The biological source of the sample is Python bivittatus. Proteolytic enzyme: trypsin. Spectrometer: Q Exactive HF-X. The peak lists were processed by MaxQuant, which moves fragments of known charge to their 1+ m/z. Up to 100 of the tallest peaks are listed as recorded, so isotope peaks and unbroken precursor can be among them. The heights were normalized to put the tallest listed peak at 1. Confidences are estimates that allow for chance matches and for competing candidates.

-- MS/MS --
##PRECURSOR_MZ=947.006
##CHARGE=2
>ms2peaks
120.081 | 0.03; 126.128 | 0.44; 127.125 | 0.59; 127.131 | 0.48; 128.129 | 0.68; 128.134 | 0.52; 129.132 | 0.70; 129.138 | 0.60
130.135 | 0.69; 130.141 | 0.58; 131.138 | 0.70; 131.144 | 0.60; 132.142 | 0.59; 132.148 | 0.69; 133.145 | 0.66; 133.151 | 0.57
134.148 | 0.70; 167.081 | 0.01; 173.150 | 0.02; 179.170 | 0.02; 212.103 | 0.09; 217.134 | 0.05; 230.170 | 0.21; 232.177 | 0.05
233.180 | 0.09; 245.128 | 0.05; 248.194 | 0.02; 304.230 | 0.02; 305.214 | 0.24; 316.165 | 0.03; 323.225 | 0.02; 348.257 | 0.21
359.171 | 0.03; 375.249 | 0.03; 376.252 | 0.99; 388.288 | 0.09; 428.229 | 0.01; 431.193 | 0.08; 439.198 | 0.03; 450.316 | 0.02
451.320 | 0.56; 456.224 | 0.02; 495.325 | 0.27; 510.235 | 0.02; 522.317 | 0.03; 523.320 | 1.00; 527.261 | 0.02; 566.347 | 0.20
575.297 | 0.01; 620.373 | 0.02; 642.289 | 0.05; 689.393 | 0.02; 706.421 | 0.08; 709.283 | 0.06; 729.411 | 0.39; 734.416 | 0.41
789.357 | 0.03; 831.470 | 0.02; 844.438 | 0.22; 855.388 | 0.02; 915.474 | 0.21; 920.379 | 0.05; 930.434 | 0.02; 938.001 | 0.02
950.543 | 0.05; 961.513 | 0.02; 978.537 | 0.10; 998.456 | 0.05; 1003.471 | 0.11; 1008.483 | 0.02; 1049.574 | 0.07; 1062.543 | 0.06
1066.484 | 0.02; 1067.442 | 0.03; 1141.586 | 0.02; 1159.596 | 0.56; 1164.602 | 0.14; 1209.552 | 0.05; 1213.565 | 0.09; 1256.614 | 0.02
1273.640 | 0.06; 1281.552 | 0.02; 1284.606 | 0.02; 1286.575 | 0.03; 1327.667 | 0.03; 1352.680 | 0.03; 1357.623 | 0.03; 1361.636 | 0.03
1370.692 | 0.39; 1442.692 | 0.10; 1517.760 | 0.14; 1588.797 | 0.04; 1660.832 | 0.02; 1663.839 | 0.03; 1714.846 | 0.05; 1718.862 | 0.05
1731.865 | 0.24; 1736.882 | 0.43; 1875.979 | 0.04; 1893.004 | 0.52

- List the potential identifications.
  [+304.2071]-AFPNPFADYDK[+304.2071]
P(correct): 99%

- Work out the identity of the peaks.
  y1 at 451.320, y2 at 566.347, y3 at 729.411, y4 at 844.438, y5 at 915.474, y6 at 1062.543, y7 at 1159.596, y8 at 1273.640, y9 at 1370.692, y10 at 1517.760, b1 at 376.252, b2 at 523.320, b3 at 620.373, b4 at 734.416, b5 at 831.470, b6 at 978.537, b7 at 1049.574, b8 at 1164.602, b9 at 1327.667, b10 at 1442.692, y7-H2O at 1141.586, y8-NH3 at 1256.614, y9-H2O at 1352.680, b6-NH3 at 961.513, a1 at 348.257, a2 at 495.325, a4 at 706.421, a6 at 950.543, precursor-H2O(2+) at 938.001, precursor at 1893.004, internal PN at 212.103, internal FP-CO at 217.134, internal FP at 245.128, internal PFA at 316.165, internal FPN at 359.171, internal PFAD at 431.193, internal FPNP at 456.224, internal PNPFA at 527.261, internal PNPFAD at 642.289, internal PFADYD at 709.283, F immonium at 120.081, cleaved tag at 305.214, reporter at 126.128, reporter at 127.125, reporter at 127.131, reporter at 128.129, reporter at 128.134, reporter at 129.132, reporter at 129.138, reporter at 130.135, reporter at 130.141, reporter at 131.138, reporter at 131.144, reporter at 132.142, reporter at 132.148, reporter at 133.145, reporter at 133.151, reporter at 134.148

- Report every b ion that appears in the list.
  b1, b2, b3, b4, b5, b6, b7, b8, b9 and b10.

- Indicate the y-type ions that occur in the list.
  y1, y2, y3, y4, y5, y6, y7, y8, y9 and y10.

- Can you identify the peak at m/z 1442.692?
  m/z 1442.692 represents b10, namely the first 10 residues (AFPNPFADYD), charge 1+.

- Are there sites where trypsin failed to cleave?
  There are none.